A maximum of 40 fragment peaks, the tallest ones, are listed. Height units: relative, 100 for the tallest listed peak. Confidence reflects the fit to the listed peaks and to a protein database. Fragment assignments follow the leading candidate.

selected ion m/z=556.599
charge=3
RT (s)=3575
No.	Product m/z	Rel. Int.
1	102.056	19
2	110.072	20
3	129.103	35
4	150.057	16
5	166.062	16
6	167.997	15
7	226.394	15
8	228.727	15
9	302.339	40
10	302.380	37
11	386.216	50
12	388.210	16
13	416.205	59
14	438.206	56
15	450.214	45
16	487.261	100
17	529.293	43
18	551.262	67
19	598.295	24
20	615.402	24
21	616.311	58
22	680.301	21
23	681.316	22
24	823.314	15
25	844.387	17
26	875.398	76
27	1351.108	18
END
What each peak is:
m/z 102.056: imm(E)
m/z 110.072: imm(H)
m/z 166.062: b(1)
m/z 386.216: y(4)-CH4SO
m/z 388.210: a(3)
m/z 416.205: b(3)
m/z 438.206: b(8)^2+
m/z 450.214: y(4)
m/z 487.261: y(5)-CH4SO
m/z 529.293: b(4)
m/z 551.262: y(5)
m/z 616.311: y(6)-CH4SO
m/z 680.301: y(6)
m/z 875.398: b(8)
Putative peptide: [Formyl]-HLHISSGDLETGAM[Oxidation]R, 90%
Modifications: formylation on the N-terminus and oxidation on M14; Calculated mass: 1666.7733 Da; Explained intensity: 69%; Protein: Glutamyl-tRNA(Gln) amidotransferase subunit B, mitochondrial (PET112, P33893); Protein's organism: Saccharomyces cerevisiae; Measured neutral mass: 1666.775 Da; Order not fixed by the main ion series: L2-H3, S5-D8, G12-R15

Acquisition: Species of origin: Saccharomyces cerevisiae. Recorded for this sample: material: isolated mitochondria; extract: digitonin-solubilised protein complexes, blue native gel slice; fraction: gel slice 113. Digestion: trypsin. MS/MS acquired on Orbitrap Exploris 480.